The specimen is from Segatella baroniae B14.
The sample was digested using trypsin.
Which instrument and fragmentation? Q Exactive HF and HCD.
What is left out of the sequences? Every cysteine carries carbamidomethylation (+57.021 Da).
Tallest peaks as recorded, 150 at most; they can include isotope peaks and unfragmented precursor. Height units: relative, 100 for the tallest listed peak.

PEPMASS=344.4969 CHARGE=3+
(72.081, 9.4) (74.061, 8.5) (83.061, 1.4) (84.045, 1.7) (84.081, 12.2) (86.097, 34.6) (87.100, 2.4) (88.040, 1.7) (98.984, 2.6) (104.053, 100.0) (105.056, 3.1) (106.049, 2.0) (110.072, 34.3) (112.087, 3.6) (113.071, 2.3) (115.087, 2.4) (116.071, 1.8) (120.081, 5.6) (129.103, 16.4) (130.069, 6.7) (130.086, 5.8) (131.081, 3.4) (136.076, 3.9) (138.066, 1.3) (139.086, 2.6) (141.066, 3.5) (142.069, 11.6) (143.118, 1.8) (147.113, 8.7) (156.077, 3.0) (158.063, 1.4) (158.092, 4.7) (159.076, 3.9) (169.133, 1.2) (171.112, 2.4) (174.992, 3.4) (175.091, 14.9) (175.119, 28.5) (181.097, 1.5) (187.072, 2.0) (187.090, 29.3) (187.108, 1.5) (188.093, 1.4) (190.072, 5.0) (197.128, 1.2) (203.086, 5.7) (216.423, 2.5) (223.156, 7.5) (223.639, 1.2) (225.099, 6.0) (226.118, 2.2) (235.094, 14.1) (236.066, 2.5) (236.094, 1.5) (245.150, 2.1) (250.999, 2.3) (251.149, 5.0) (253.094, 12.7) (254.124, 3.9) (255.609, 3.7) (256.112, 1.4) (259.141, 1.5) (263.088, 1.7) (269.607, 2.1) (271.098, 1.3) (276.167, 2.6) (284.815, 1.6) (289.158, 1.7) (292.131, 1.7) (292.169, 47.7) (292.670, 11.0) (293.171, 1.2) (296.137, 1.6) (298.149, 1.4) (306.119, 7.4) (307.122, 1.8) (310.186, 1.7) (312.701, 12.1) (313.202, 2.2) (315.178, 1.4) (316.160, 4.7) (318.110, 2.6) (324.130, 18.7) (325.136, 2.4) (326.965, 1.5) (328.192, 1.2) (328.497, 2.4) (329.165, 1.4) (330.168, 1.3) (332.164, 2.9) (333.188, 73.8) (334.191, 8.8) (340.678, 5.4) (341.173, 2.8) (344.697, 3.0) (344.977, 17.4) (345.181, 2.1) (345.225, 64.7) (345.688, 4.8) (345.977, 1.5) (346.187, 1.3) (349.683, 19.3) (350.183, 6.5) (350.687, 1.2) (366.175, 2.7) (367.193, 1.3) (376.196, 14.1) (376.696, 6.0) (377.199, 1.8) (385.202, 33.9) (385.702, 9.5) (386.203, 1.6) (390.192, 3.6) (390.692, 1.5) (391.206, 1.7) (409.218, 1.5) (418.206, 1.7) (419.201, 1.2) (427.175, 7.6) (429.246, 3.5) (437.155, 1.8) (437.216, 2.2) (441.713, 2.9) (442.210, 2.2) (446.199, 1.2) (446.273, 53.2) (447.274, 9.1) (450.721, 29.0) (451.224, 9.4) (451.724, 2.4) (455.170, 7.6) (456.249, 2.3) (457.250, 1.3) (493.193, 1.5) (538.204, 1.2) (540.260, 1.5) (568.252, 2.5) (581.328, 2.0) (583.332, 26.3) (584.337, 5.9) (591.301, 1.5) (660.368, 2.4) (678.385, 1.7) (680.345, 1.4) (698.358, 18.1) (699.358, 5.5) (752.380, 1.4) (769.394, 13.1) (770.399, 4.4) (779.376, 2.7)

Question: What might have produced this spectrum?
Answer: MMADHIGTR
How sure: 99%

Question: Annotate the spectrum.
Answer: immonium M (104.053); y3 (333.188); y4 (446.273); y5++ (292.169); immonium L/I (86.097); immonium H (110.072); y7++ (385.202); y8++ (450.721); y1 (175.119); y5 (583.332); y6++ (349.683); internal-ADH (324.130); y6 (698.358); internal-MA-CO (175.091); a2 (235.094); y7-H2O++ (376.196); y7 (769.394); internal-DH (253.094); y5++ 13C (292.670); y7++ 13C (385.702); y8++ 13C (451.224); y4 13C (447.274); y3 13C (334.191); immonium T (74.061); internal-MADH (455.170); internal-HI-CO (223.156); y6++ 13C (350.183); y7-H2O++ 13C (376.696); internal-DH-CO (225.099); y5 13C (584.337); internal-MA (203.086); y6 13C (699.358); y6-H2O++ (340.678); internal-HI (251.149); y1-NH3 (158.092); y3-NH3 (316.160); y7 13C (770.399); internal-GT (159.076); immonium R-NH3 (112.087); internal-GT-H2O (141.066); y4-NH3 (429.246); internal-GT-CO (131.081); immonium M 13C (105.056); y8-H2O++ (441.713); y6-NH3++ (341.173); internal-DHI (366.175); y2 (276.167); internal-MAD (318.110); y8++ 13C2 (451.724); internal-IG (171.112); immonium L/I 13C (87.100); internal-ADH 13C (325.136); internal-ADHI (437.216); internal-AD (187.072); y7-H2O++ 13C2 (377.199); internal-IG-CO (143.118); b2 (263.088); immonium D (88.040); y7++ 13C2 (386.203); y2-NH3 (259.141); internal-HIGT (409.218); y3-H2O (315.178); y6-H2O (680.345); y6++ 13C2 (350.687); y4++ (223.639); y5++ 13C2 (293.171)